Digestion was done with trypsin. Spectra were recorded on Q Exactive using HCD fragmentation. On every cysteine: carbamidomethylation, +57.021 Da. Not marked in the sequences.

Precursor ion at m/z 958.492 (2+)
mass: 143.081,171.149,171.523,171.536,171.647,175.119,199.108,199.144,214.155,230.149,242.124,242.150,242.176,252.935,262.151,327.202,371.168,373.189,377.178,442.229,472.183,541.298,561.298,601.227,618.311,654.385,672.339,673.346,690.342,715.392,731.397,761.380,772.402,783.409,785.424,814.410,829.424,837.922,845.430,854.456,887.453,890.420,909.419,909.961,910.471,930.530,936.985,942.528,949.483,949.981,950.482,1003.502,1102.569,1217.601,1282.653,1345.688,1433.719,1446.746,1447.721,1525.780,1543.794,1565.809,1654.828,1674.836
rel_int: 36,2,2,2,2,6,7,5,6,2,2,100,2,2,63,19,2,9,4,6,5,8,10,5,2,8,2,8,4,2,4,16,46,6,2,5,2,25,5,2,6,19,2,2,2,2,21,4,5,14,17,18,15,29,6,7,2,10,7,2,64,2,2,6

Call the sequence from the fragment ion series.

The precursor is at m/z 958.492, its charge is 2+, and its neutral mass is 1914.969 Da.

In the y series, reading runs from the C-terminus and begins at water plus a proton (19.018):
y1 175.119: +156.101 = R
y2 262.151: +87.032 = S
y3 377.178: +115.027 = D
y5 561.298: +184.120 = a gap consistent with A + L/I
y6 690.342: +129.044 = E
y7 761.380: +71.038 = A
y8 890.420: +129.040 = E
y9 1003.502: +113.082 = L/I
y10 1102.569: +99.067 = V
y11 1217.601: +115.032 = D
y12 1345.688: +128.087 = K
y13 1446.746: +101.058 = T
y14 1543.794: +97.048 = P
y15 1674.836: +131.042 = M
Mass difference, last y ion to MH+: 241.14 = a gap consistent with L/I + Q

b series, N-terminal end first, starting from the mass of a proton (1.007):
b? 143.081: +142.074 = a mass that would fit A + A
b? 242.150: +99.069 = V
b? 373.189: +131.039 = M
b? 814.410: +441.221 = a gap, not read here
b? 1654.828: +840.418 = a gap, not read here
Beyond the last b ion, up to the whole peptide (MH+, less water): 243.14 = a gap consistent with D + K, or R + S

These steps get as far as <142.074>VMPTKDVLEAE<184.120>DSR, leaving the gaps open. L is written for L/I.

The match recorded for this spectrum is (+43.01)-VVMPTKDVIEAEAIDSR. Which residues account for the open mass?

142.074 = (+43.01)-V (calculated 142.074)
184.120 = AI (calculated 184.121)
Calculated mass 1914.972 Da; observed 1914.969 Da.

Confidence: high
Peak labels: 175.119 [y1]; 262.151 [y2]; 377.178 [y3]; 561.298 [y5]; 690.342 [y6]; 761.380 [y7]; 890.420 [y8]; 1003.502 [y9]; 1102.569 [y10]; 1217.601 [y11]; 1345.688 [y12]; 673.346 [y12++]; 1446.746 [y13]; 1543.794 [y14]; 772.402 [y14++]; 1674.836 [y15]; 837.922 [y15++]; 887.453 [y16++]; 143.081 [b1]; 242.150 [b2]; 373.189 [b3]; 814.410 [b7]; 1654.828 [b15]; 1525.780 [y14-H2O]; 214.155 [a2]; 949.483 [precursor-H2O++]; 949.981 [precursor-NH3++]; 199.108 [PT internal]; 230.149 [TK internal]; 327.202 [PTK internal]; 442.229 [PTKD internal]; 541.298 [PTKDV internal]; 654.385 [PTKDVI internal]; 950.482 [precursor-NH3++ 13C]